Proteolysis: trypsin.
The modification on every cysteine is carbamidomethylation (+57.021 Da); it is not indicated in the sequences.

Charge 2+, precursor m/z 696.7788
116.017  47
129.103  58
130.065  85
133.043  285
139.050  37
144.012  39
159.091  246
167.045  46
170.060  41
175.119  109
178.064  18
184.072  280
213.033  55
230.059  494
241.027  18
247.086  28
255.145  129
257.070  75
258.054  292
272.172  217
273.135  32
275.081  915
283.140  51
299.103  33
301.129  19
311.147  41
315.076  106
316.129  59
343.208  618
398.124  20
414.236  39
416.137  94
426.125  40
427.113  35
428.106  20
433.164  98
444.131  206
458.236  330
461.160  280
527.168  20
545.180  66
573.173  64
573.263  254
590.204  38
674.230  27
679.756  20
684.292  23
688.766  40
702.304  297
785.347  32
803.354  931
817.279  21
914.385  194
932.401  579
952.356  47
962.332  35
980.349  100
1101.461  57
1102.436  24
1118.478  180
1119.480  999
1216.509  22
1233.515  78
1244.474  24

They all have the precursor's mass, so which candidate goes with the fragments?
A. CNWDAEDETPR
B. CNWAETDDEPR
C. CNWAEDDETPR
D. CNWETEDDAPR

The peptide is CNWETEDDAPR (D). How many b and y ions does each candidate match? 6 for A, 6 for B, 6 for C and 12 for D.

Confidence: confident
Explained peaks:
a1	133.043
imm(W)	159.091
y1	175.119
a2	247.086
y2-NH3	255.145
b2-H2O	257.070
b2-NH3	258.054
y2	272.172
int(NW-CO)	273.135
b2	275.081
int(NW)	301.129
int(WE)	316.129
y3	343.208
a3	433.164
b3-NH3	444.131
y4	458.236
b3	461.160
b4-NH3	573.173
y5	573.263
b4	590.204
b5-NH3	674.230
y6-H2O	684.292
y6	702.304
y7-H2O	785.347
y7	803.354
y8-H2O	914.385
y8	932.401
y9	1118.478